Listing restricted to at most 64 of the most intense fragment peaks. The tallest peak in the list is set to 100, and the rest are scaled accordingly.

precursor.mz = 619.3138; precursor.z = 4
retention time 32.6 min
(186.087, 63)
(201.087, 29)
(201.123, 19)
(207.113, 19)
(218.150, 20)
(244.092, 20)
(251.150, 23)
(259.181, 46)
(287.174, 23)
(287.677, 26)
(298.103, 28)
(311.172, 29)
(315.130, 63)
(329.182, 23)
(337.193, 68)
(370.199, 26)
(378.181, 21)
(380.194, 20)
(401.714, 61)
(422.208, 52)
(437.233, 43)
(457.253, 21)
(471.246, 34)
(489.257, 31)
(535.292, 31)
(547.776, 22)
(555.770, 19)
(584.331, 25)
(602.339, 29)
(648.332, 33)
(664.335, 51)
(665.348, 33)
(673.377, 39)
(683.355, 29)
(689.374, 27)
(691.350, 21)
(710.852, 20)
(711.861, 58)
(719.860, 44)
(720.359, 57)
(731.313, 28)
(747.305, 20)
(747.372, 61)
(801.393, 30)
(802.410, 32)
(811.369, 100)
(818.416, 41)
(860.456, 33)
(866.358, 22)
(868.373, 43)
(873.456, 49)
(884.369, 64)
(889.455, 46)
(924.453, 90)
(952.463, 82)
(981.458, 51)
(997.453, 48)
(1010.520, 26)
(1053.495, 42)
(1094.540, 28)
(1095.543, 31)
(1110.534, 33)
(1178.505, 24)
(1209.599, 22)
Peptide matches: {"HIHTLAEAYGATVILH[Oxidation]TDHC[Carbamidomethyl]AK": 0.45, "HIHTLAEAYGATVILHTDH[Oxidation]C[Carbamidomethyl]AK": 0.25}
Measured neutral mass: 2473.226 Da
Fragment assignments under the best match:
y2-NH3	201.123
y2	218.150
b2	251.150
internal GATV	329.182
b6++	337.193
b3-H2O	370.199
y3	378.181
b7++	401.714
b8++	437.233
b4-H2O	471.246
b4	489.257
y9++	555.770
b5-H2O	584.331
b5	602.339
b6	673.377
y12++	691.350
y13-H2O++	710.852
y13++	719.860
y13++ 13C	720.359
y6	731.313
y14++	801.393
y7-H2O	866.358
b8	873.456
y7	884.369
y8	997.453
y9	1110.534
y10	1209.599

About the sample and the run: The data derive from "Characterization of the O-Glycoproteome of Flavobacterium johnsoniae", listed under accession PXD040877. Sample: Flavobacterium johnsoniae UW101. Sample conditions: strain: UW101; extract: SDS-PAGE gel bands, trypsin digest. Protein digestion was performed with trypsin. MS instrument: Orbitrap Fusion Lumos.